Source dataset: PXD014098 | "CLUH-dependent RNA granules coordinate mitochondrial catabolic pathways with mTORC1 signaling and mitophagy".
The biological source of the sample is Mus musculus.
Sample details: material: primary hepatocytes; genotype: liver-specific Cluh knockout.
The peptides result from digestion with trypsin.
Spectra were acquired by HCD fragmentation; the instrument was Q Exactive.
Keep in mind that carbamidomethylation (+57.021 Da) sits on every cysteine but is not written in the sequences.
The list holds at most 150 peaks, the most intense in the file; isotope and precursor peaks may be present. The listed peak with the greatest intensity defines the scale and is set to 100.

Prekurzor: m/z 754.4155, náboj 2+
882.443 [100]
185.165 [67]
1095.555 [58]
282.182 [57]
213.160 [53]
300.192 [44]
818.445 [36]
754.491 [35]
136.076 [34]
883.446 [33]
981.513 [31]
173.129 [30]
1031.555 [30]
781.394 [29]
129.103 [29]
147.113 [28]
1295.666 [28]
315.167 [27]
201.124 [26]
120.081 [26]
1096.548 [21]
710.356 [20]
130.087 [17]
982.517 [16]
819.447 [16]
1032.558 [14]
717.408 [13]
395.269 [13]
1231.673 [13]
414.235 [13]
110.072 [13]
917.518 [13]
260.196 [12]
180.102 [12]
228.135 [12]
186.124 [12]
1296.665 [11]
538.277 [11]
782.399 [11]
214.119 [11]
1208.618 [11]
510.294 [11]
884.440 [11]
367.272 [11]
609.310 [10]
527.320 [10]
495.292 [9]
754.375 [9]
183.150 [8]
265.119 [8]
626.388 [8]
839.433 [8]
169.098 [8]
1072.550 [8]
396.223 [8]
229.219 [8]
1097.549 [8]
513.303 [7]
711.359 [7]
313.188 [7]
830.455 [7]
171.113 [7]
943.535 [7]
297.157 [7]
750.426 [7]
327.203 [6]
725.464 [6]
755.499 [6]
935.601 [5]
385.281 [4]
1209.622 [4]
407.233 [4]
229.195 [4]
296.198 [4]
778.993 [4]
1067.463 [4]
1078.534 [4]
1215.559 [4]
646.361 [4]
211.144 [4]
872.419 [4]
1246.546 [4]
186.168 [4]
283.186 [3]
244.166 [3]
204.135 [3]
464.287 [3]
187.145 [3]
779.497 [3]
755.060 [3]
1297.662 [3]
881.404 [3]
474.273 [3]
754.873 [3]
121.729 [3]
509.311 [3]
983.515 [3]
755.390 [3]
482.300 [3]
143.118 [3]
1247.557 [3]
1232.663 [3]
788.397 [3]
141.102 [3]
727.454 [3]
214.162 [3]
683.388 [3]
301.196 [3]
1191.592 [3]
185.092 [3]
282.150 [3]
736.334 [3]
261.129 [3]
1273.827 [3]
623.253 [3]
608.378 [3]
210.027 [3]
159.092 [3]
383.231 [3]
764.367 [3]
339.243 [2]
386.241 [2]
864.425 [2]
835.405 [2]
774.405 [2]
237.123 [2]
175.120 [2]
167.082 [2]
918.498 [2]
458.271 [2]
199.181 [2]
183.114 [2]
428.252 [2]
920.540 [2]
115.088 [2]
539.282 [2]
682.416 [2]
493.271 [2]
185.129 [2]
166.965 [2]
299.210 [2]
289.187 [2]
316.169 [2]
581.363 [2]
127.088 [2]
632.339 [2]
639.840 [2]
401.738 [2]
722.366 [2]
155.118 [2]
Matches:
* VLSINVTATAMM(ox)IK (0.95)
* VLSINVTATAM(ox)MIK (0.05)
Localization is not certain.
PTMs: oxidation on M12 | Molecular formula: C65H118N16O20S2 | Monoisotopic mass: 1506.8150 Da | Backbone bonds with an ion: 12 of 13 | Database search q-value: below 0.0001 | Organism: Mus musculus | Order not fixed by the main ion series: V1-L2
Assignments, taking the likeliest candidate: 129.10 -> y1-H2O, 130.09 -> y1-NH3, 147.11 -> y1, 173.13 -> int(LS-CO), 183.11 -> int(LS-H2O), 185.17 -> a2, 186.12 -> int(NV-CO), 186.17 -> a2 isotope, 201.12 -> int(LS), 213.16 -> b2, 214.12 -> int(NV), 214.16 -> b2 isotope, 228.14 -> int(IN), 260.20 -> y2, 261.13 -> int(M(ox)I), 282.18 -> b3-H2O, 283.19 -> b3-H2O isotope, 297.16 -> int(SIN-H2O), 300.19 -> b3, 301.20 -> b3 isotope, 315.17 -> int(SIN), 316.17 -> int(SIN) isotope, 327.20 -> int(INV), 395.27 -> b4-H2O, 407.23 -> y3, 414.24 -> int(SINV), 428.25 -> int(LSIN), 474.27 -> y4-CH4SO, 509.31 -> b5-H2O, 510.29 -> b5-NH3, 527.32 -> b5, 538.28 -> y4, 539.28 -> y4 isotope, 608.38 -> b6-H2O, 609.31 -> y5, 626.39 -> b6, 646.36 -> y6-CH4SO, 710.36 -> y6, 711.36 -> y6 isotope, 764.37 -> y7-NH3, 781.39 -> y7, 782.40 -> y7 isotope, 818.45 -> y8-CH4SO, 819.45 -> y8-CH4SO isotope, 864.43 -> y8-H2O, 882.44 -> y8, 883.45 -> y8 isotope, 917.52 -> y9-CH4SO, 981.51 -> y9, 982.52 -> y9 isotope, 983.52 -> y9 2nd isotope, 1031.56 -> y10-CH4SO, 1032.56 -> y10-CH4SO isotope, 1078.53 -> y10-NH3, 1095.56 -> y10, 1231.67 -> y12-CH4SO, 1295.67 -> y12, 1296.67 -> y12 isotope, 1297.66 -> y12 2nd isotope